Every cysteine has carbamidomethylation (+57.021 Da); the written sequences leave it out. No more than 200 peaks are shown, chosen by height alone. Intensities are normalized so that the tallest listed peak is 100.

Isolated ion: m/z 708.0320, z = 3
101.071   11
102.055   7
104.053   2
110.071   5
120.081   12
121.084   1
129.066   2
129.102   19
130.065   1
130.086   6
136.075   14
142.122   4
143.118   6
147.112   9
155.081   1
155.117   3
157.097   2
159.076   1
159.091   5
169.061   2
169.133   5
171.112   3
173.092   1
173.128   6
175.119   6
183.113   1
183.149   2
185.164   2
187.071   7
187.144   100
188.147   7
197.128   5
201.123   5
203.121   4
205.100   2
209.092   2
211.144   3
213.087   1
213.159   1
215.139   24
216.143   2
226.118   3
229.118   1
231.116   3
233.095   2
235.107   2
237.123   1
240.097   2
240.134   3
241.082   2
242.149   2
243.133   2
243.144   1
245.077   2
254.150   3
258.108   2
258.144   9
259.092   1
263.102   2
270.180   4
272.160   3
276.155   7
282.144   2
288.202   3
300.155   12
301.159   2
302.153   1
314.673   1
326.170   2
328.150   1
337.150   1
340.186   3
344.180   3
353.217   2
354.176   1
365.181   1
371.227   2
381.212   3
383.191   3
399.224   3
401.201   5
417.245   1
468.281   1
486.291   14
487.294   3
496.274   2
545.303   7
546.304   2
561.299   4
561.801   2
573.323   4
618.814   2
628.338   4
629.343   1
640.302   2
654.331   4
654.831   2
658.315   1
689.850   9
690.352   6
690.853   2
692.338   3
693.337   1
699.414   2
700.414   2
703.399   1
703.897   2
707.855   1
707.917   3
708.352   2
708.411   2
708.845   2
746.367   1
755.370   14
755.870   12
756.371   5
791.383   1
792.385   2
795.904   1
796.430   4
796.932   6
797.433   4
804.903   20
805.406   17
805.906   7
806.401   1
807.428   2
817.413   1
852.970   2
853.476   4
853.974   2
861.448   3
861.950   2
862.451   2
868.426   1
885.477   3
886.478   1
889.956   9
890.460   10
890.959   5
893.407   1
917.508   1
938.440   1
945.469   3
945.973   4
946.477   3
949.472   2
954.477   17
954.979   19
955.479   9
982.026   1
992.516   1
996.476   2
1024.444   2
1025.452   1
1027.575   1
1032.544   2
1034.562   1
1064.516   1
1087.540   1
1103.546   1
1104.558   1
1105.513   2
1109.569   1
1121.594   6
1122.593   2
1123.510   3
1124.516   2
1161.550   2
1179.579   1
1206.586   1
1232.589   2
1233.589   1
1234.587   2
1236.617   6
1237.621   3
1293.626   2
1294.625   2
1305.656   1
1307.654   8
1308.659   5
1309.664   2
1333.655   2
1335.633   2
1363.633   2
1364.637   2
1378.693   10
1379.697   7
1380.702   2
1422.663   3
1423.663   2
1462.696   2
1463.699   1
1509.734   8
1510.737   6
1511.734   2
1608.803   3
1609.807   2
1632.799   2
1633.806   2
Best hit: TIEGIVMAADSARSFSPLEK (prob. 0.99)
Mods: none
Molecular formula: C92H152N24O31S
Calculated monoisotopic mass: 2121.0776 Da
Precursor mass error: -1.6 ppm
Bonds covered: 15 of 19
From protein: Sarcalumenin (SRL, Q86TD4)
Residues: 145-164
Organism: Homo sapiens
Residues the ladder does not order: T1-I2, A12-R13, S14-F15, P17-L18
Matched peaks: y1 at 147.112, y2 at 276.155, y4 at 486.291, y5 at 573.323, y7 at 807.428, y9 at 1034.562, y10 at 1121.594, y10++ at 561.299, y11 at 1236.617, y11++ at 618.814, y12 at 1307.654, y12++ at 654.331, y13 at 1378.693, y13++ at 689.850, y14 at 1509.734, y14++ at 755.370, y15 at 1608.803, y15++ at 804.903, y16++ at 861.448, y17++ at 889.956, y18++ at 954.477, b2 at 215.139, b3 at 344.180, b4 at 401.201, y1-H2O at 129.102, y1-NH3 at 130.086, y2-H2O at 258.144, y3-H2O at 371.227, y4-H2O at 468.281, y10-NH3 at 1104.558, y14-H2O++ at 746.367, y15-H2O++ at 795.904, y18-H2O++ at 945.469, b2-H2O at 197.128, b3-H2O at 326.170, b4-H2O at 383.191, b5-H2O at 496.274, a2 at 187.144, int. GI-CO at 143.118, int. SA at 159.076, int. EG-H2O at 169.061, int. GI at 171.112, int. PL-CO at 183.149, int. IV-CO at 185.164, int. EG at 187.071, int. VM-CO at 203.121, int. PL at 211.144, int. IV at 213.159, int. VM at 231.116, int. SF at 235.107, int. IE at 243.133, int. AAD at 258.108, int. GIV at 270.180, int. IEG-H2O at 282.144, int. IEG at 300.155, int. VMA at 302.153, int. PLE at 340.186, int. EGIV at 399.224, E immonium at 102.055, M immonium at 104.053, F immonium at 120.081, F immonium 13C at 121.084, a2 13C at 188.147, b2 13C at 216.143, int. IEG 13C at 301.159, y4 13C at 487.294, y10++ 13C at 561.801, y12++ 13C at 654.831, y13++ 13C at 690.352, y13++ 13C2 at 690.853, y14++ 13C at 755.870, y14++ 13C2 at 756.371, y15++ 13C at 805.406, y15++ 13C2 at 805.906, y15++ 13C3 at 806.401, y16++ 13C at 861.950, y16++ 13C2 at 862.451, y17++ 13C at 890.460, y17++ 13C2 at 890.959, y18-H2O++ 13C at 945.973, y18-H2O++ 13C2 at 946.477, y18++ 13C at 954.979, y18++ 13C2 at 955.479, y10 13C at 1122.593, y11 13C at 1237.621, y12 13C at 1308.659, y12 13C2 at 1309.664, y13 13C at 1379.697, y13 13C2 at 1380.702, y14 13C at 1510.737, y14 13C2 at 1511.734, y15 13C at 1609.807

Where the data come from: Sample source (organism): Homo sapiens. The sample: material: right atrium biopsy; clinical group: mitral valve regurgitation; fraction: 3. Digestion protease: trypsin. MS2 spectra: HCD, acquired on Q Exactive.